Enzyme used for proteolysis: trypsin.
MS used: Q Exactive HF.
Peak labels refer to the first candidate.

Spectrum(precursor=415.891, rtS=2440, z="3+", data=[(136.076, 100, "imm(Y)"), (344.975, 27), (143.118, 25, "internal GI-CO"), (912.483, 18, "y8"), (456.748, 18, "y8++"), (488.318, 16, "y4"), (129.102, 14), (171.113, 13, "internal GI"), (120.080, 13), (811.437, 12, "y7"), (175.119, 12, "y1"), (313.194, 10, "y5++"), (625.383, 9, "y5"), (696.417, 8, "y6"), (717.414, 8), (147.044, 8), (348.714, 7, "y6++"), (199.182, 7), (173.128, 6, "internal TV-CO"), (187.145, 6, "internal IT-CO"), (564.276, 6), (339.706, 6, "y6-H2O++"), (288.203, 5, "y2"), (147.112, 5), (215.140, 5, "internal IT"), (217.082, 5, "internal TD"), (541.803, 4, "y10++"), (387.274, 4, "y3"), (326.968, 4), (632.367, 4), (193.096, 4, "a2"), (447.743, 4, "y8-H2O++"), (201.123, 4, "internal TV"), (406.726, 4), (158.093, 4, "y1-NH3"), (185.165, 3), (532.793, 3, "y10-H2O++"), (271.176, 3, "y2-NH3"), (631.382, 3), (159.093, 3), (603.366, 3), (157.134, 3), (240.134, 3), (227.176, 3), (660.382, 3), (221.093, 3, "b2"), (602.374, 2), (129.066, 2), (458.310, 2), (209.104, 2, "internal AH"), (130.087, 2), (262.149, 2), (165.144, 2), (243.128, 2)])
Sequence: YGITDAHTVLR, firm
Modifications: none
Molecular formula: C55H88N16O17
Monoisotopic mass: 1244.6513 Da
Backbone bonds with an ion: 10 of 10
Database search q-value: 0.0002
Neutral mass: 1244.651 Da
Order not fixed by the main ion series: none